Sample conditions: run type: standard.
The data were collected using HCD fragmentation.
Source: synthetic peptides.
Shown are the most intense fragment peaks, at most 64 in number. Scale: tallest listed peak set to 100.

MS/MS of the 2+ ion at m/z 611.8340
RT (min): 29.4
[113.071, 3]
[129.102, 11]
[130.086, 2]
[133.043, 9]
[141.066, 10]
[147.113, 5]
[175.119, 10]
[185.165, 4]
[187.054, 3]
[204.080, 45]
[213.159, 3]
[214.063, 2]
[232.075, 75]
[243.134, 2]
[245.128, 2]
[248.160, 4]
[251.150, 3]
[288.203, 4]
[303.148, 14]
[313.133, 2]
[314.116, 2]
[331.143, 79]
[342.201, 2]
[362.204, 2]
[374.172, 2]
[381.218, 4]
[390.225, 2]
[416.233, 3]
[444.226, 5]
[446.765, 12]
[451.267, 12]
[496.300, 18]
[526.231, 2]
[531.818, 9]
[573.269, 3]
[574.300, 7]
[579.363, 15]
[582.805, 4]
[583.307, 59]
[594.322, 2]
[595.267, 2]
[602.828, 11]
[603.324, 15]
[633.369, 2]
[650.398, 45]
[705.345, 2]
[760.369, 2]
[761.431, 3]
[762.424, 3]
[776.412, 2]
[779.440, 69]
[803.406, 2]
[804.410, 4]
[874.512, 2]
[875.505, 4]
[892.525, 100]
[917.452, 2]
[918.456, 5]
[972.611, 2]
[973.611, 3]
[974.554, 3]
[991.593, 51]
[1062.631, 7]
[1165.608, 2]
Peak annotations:
175.119 y1 +R
288.203 y2 +L
451.267 y3 +Y
579.363 y4 +K
650.398 y5 +A
779.440 y6 +E
390.225 y6^2
892.525 y7 +L
446.765 y7^2
991.593 y8 +V
496.300 y8^2
1062.631 y9 +A
531.818 y9^2
232.075 b2 +C[+57.0215]A
331.143 b3 +V
444.226 b4 +L
573.269 b5 +E
633.369 y5-NH3
761.431 y6-H2O
381.218 y6-H2O^2
874.512 y7-H2O
875.505 y7-NH3
214.063 b2-H2O
313.133 b3-H2O
917.452 b8-H2O
133.043 a1
204.080 a2
303.148 a3
416.233 a4
602.828 p-H2O^2
603.324 p-NH3^2
185.165 internal VL-CO
213.159 internal VL
243.134 internal LE
342.201 internal VLE
Peptide: C[+57.0215]AVLEAKYLR
Assignment confidence: 99%
Close rivals: none close
Molecular formula: C54H91N15O15S | Calculated monoisotopic mass: 1221.6540 Da | Mass error: -0.4 ppm | Bond coverage: 9 of 9 | Precursor neutral mass: 1221.653 Da | Order not shown by the fragments: none